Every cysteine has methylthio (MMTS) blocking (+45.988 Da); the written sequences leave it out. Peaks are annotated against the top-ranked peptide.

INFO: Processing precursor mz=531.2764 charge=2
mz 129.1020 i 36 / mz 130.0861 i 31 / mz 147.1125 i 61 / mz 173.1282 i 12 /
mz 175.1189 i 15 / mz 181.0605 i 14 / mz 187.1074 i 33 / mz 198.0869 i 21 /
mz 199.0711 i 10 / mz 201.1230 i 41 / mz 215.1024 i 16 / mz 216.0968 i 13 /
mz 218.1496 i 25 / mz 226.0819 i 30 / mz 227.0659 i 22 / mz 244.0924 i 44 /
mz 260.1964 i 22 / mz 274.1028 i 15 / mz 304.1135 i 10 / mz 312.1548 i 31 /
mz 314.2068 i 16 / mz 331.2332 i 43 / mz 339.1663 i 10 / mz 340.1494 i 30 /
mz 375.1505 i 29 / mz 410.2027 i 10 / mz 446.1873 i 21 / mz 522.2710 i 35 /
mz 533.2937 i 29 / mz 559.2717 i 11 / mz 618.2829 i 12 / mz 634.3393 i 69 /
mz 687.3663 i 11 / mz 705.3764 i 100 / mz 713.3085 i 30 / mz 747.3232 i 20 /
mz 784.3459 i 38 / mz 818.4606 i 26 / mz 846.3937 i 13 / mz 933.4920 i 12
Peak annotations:
ion	m/z
y1-H2O+	129.1020
y1-NH3+	130.0861
y1+	147.1125
a2+	216.0968
b2-H2O+	226.0819
b2-NH3+	227.0659
b2+	244.0924
y2+	260.1964
internal-SDA	274.1028
internal-TSD	304.1135
y3-NH3+	314.2068
y3+	331.2332
b3-H2O+	339.1663
b3-NH3+	340.1494
internal-ATSD	375.1505
b4-H2O+	410.2027
parent-H2O++	522.2710
y5+	533.2937
y6+	634.3393
y7-H2O+	687.3663
y7+	705.3764
b7-H2O+	713.3085
b8-H2O+	784.3459
y8+	818.4606
y9+	933.4920
Top hit: QDIATSDAIK
How sure: near certain, 99%
Modifications: none
Theoretical neutral mass: 1060.5401 Da
Error: -1.7 ppm
Neutral mass: 1060.538 Da
Specificity: one end was not made by the enzyme
Residues whose order the peaks leave open: S6-D7

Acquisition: In terms of species, the sample is from Marchantia polymorpha. Cleavage enzyme: trypsin. The instrument in this experiment was Orbitrap Exploris 480; ions were fragmented by HCD.